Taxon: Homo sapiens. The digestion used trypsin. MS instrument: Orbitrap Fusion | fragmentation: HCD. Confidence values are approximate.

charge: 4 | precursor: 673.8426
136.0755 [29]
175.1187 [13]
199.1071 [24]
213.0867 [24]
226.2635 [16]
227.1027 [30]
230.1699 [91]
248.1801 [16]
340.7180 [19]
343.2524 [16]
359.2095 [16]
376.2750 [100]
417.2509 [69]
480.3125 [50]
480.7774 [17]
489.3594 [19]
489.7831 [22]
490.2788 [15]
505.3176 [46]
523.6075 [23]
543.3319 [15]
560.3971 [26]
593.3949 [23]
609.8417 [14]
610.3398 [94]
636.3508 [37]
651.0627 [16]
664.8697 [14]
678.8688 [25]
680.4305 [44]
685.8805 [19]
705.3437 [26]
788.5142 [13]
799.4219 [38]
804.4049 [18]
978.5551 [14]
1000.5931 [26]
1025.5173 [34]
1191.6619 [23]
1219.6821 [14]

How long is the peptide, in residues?
The peptide is 19 residues long.

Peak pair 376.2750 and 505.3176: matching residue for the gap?
Here the gap is 129.0426, a match for glutamate (E) with its residue mass of 129.0426.

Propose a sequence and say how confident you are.
[TMT6plex]-LHISPSNMTNQNTPEYMEK[TMT6plex], 99%

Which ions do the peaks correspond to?
376.2750,y1
230.1699,tag ion
480.3125,b2
505.3176,y2
680.4305,b4
799.4219,y4
1025.5173,y6
227.1027,internal PE
136.0755,imm(Y)
199.1071,internal TP
593.3949,b3
489.7831,b7^2+
340.7180,b4^2+
480.7774,b7-H2O^2+
343.2524,b1
978.5551,b7